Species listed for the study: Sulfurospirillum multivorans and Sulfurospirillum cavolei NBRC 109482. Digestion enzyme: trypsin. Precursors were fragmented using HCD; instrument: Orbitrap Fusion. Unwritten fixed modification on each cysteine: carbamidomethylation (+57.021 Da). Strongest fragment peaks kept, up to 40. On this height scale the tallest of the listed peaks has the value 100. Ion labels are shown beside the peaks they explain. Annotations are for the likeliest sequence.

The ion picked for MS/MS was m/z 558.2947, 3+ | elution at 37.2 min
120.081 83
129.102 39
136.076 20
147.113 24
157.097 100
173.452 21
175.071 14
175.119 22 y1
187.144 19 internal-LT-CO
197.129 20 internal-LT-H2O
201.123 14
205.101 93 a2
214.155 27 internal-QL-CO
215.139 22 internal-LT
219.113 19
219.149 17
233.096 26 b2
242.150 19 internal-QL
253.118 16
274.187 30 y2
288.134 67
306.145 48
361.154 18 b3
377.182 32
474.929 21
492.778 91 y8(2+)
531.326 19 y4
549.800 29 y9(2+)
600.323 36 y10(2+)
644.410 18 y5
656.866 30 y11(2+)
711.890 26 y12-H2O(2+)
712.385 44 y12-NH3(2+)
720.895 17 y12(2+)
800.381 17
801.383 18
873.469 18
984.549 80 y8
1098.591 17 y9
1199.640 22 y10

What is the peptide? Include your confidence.
TMQLTNPNEIKEVR (confidence 0.99)

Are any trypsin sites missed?
1, located after K11.

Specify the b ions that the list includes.
b2 and b3.

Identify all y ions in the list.
y1, y2, y4, y5, y8, y9, y10, y11 and y12.

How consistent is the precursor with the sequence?
theoretical_mz=558.2944; error=+0.5 ppm.